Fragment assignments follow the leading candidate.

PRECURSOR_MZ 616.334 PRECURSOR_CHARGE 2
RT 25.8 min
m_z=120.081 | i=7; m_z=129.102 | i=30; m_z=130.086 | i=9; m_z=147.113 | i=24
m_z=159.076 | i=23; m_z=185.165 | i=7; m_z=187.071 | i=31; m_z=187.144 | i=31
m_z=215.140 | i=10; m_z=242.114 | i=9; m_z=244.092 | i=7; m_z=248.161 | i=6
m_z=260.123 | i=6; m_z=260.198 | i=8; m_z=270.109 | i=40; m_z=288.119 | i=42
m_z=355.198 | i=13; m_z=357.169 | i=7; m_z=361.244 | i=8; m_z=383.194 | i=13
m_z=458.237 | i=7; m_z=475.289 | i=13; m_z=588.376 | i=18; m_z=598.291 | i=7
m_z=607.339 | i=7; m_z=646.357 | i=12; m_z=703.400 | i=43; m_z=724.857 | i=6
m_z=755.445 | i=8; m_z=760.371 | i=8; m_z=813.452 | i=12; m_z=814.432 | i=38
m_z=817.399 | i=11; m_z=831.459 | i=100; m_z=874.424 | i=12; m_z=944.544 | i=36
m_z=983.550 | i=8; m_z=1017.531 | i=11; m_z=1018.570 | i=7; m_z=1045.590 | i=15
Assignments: 147.113 (y1 +K), 260.198 (y2 +I), 361.244 (y3 +T), 475.289 (y4 +N), 588.376 (y5 +L), 703.400 (y6 +D), 831.459 (y7 +Q), 944.544 (y8 +I), 1045.590 (y9 +T), 187.071 (b2 +DA), 288.119 (b3 +T), 129.102 (y1-H2O), 130.086 (y1-NH3), 813.452 (y7-H2O), 814.432 (y7-NH3), 270.109 (b3-H2O), 383.194 (b4-H2O), 159.076 (a2), 260.123 (a3), 187.144 (int TI-CO), 215.140 (int TI), 244.092 (int QD)
Call: DATIQDLNTIK
Confidence: almost certain, 99%
Elemental formula: C52H90N14O20
Explained intensity: 78%
Protein match: Galactokinase (Celly_2359, F0RGX3)
Location: 244-254
Species: Cellulophaga lytica
Stretches of unproven order: D1-A2

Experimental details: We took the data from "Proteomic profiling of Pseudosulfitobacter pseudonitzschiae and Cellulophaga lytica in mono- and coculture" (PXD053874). The study covers Cellulophaga lytica and Pseudosulfitobacter pseudonitzschiae. Recorded for this sample: material: cells from agar colonies; medium: RMAR agar (1.2% agar). The digest was prepared with trypsin. Acquisition: HCD on Orbitrap Exploris 480.